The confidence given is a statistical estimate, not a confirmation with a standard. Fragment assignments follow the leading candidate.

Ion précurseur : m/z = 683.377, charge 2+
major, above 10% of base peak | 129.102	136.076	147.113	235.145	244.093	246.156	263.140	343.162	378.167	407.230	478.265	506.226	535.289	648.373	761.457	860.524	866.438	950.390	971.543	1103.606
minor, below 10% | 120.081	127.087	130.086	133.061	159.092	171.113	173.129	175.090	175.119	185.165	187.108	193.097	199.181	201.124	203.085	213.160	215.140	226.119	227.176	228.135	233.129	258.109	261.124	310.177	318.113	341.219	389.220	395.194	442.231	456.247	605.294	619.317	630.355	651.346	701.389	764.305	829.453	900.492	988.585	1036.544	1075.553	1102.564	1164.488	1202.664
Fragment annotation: 147.113 [y1 +K], 310.177 [y2 +Y], 407.230 [y3 +P], 478.265 [y4 +A], 535.289 [y5 +G], 648.373 [y6 +I], 761.457 [y7 +I], 860.524 [y8 +V], 988.585 [y9 +Q], 1103.606 [y10 +D], 263.140 [b2 +YV], 378.167 [b3 +D], 506.226 [b4 +Q], 605.294 [b5 +V], 129.102 [y1-H2O], 130.086 [y1-NH3], 389.220 [y3-H2O], 235.145 [a2], 171.113 [int IG], 185.165 [int VI-CO], 199.181 [int II-CO], 213.160 [int VI], 226.119 [int GAP], 227.176 [int II], 228.135 [int QV], 233.129 [int PY-CO], 244.093 [int DQ], 261.124 [int PY], 341.219 [int QVI], 343.162 [int VDQ], 442.231 [int VDQV], 456.247 [int DQVI], 136.076 [Y immonium]
Proposed sequence: YVDQVIIGAPYK (99%)
Formula: C65H100N14O18 | Calculated mass: 1364.7340 Da | Matched intensity: 78% | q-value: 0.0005 | Order taken from the database: Y1-V2

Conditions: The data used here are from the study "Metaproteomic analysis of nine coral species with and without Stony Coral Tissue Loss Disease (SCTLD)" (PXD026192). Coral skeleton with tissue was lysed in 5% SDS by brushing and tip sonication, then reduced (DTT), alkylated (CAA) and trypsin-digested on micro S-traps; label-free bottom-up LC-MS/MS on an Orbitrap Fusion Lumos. Experimental condition: organism: Pseudodiploria clivosa; material: coral nubbin (tissue with skeleton). Proteins were cut into peptides with trypsin. These spectra were measured on Orbitrap Fusion Lumos.